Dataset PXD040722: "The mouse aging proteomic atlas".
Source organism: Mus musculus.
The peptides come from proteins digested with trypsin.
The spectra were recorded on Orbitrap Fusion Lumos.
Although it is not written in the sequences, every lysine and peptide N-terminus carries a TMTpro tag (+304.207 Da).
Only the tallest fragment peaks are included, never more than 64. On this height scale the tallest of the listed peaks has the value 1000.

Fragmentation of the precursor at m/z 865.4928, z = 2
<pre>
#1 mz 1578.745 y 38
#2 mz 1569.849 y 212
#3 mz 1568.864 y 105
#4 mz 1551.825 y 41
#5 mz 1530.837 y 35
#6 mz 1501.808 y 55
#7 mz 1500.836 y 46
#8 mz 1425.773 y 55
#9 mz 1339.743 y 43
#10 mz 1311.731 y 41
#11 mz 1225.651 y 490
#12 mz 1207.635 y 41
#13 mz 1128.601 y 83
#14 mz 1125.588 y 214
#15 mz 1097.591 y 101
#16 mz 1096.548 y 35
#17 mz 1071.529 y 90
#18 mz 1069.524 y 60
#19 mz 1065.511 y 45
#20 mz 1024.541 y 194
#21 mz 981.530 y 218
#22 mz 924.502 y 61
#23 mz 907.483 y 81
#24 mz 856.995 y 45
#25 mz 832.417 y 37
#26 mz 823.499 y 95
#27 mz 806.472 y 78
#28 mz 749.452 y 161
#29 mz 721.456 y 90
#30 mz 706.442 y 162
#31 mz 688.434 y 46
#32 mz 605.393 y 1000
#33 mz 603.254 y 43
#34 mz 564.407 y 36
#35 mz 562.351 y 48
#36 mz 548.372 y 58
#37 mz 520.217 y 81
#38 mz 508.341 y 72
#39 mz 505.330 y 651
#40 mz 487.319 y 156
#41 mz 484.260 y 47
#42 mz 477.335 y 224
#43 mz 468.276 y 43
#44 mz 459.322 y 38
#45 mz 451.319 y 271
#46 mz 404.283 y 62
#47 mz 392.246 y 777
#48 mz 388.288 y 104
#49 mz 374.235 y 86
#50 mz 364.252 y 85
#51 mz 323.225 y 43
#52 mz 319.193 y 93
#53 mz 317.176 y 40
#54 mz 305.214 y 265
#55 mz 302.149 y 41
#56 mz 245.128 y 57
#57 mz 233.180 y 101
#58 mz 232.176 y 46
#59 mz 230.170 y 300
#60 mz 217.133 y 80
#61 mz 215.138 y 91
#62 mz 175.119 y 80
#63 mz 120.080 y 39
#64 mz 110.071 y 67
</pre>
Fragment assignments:
451.319 → y1
508.341 → y2
605.393 → y3
706.442 → y4
924.502 → y5
981.530 → y6
1128.601 → y7
1225.651 → y8
392.246 → b1
505.330 → b2
749.452 → b4
806.472 → b5
1024.541 → b6
1125.588 → b7
688.434 → y4-H2O
907.483 → y5-NH3
1207.635 → y8-H2O
487.319 → b2-H2O
364.252 → a1
477.335 → a2
721.456 → a4
1097.591 → a7
217.133 → internal-PF-CO
245.128 → internal-PF
302.149 → internal-PFG
520.217 → internal-PFGW[Dioxidation]
120.080 → immonium F
305.214 → tag ion
First choice: SLPFGW[Dioxidation]TPGK
Confidence: 0.90
Calculated monoisotopic mass: 1728.9696 Da; Error: +0.8 ppm; Matched intensity: 70%; Bonds covered: 9 of 9; Protein: Eosinophil peroxidase (Epx, P49290); Protein's organism: Mus musculus; Observed mass: 1728.971 Da; Residues whose order the peaks leave open: none